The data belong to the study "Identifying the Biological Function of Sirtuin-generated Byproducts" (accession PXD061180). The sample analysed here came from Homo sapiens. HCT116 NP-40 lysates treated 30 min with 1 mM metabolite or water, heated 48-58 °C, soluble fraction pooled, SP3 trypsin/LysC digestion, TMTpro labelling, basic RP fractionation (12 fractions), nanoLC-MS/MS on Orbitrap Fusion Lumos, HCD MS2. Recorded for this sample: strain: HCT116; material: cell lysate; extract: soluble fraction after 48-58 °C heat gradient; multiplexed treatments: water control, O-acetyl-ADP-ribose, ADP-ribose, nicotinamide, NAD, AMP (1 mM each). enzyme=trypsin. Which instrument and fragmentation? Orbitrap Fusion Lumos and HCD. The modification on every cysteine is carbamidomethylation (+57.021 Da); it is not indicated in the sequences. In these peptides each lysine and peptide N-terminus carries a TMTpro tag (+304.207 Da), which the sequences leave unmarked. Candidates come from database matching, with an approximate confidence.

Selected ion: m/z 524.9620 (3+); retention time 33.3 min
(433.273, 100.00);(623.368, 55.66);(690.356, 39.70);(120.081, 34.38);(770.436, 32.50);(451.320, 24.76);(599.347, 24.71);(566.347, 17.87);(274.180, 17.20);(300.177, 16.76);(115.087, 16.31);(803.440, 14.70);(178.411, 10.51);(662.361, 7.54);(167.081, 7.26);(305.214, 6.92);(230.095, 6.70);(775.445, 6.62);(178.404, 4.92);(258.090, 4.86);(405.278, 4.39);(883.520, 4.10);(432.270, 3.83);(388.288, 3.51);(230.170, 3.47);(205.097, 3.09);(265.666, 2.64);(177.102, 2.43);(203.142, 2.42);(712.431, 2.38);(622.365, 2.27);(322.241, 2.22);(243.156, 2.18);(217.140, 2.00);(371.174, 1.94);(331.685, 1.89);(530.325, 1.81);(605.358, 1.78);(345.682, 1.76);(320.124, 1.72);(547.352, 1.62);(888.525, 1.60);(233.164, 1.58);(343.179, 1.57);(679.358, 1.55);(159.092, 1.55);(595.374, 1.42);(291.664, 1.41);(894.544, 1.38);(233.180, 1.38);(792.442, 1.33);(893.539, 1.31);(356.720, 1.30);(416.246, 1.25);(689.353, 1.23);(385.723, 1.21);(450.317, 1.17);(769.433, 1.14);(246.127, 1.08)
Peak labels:
451.32  y1
566.35  y2
623.37  y3
770.44  y4
385.72  y4++
883.52  y5
433.27  b1
530.33  b2
690.36  b3
803.44  b4
605.36  y3-H2O
405.28  a1
662.36  a3
775.45  a4
177.10  internal FG-CO
205.10  internal FG
230.10  internal PC-CO
258.09  internal PC
320.12  internal FGD
371.17  internal PCI
120.08  immonium F
305.21  intact tag
Peptide call: QPCIFGDK - 99%
Modifications: only the fixed ones | Molecular formula: C58[13C]14H115N13[15N]4O19S | Monoisotopic mass: 1571.8627 Da | Precursor error: +0.9 ppm | Explained intensity: 71% | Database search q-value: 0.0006 | Species: Homo sapiens | Neutral mass: 1571.864 Da